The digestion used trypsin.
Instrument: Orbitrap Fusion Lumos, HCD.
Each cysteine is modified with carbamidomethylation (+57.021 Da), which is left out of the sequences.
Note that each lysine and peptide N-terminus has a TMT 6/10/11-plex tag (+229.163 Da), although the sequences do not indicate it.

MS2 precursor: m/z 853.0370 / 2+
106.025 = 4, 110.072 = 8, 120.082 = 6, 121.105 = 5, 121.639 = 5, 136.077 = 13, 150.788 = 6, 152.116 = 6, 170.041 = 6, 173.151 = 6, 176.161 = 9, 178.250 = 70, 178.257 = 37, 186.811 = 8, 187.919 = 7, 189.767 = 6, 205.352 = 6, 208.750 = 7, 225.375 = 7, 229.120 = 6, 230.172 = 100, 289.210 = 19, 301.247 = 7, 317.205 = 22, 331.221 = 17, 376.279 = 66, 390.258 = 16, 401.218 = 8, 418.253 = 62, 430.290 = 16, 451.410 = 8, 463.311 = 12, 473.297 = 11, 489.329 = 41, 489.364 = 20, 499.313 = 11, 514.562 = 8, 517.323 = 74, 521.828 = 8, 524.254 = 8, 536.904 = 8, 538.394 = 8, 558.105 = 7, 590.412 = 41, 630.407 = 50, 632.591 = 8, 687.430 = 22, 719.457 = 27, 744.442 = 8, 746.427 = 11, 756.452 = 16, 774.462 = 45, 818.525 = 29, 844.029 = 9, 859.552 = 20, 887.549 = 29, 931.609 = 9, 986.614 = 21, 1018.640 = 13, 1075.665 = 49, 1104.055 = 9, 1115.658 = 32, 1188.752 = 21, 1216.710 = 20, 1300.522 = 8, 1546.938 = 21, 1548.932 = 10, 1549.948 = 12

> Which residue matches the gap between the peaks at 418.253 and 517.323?
Gap of 99.070 observed, consistent with residue mass 99.068 for valine (V).

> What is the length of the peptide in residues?
12 residues in total.

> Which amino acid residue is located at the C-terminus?
Lysine [K].

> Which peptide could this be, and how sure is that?
- STVIGSIVETIK (prob. 0.99)

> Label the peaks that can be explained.
VE internal 229.120, cleaved tag 230.172, a1 289.210, b1 317.205, y1 376.279, a2 390.258, b2 418.253, a3 489.329, y2 489.364, b3-H2O 499.313, b3 517.323, y3 590.412, b4 630.407, b5 687.430, y4 719.457, b6-H2O 756.452, b6 774.462, y5 818.525, parent-H2O^2+ 844.029, a7 859.552, b7 887.549, y6 931.609, b8 986.614, y7 1018.640, y8 1075.665, b9 1115.658, y9 1188.752, b10 1216.710

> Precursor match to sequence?
Since the calculated m/z is 853.0292, the error works out to +9.1 ppm.

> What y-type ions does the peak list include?
y1, y2, y3, y4, y5, y6, y7, y8 and y9.

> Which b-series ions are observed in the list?
b1, b2, b3, b4, b5, b6, b7, b8, b9 and b10.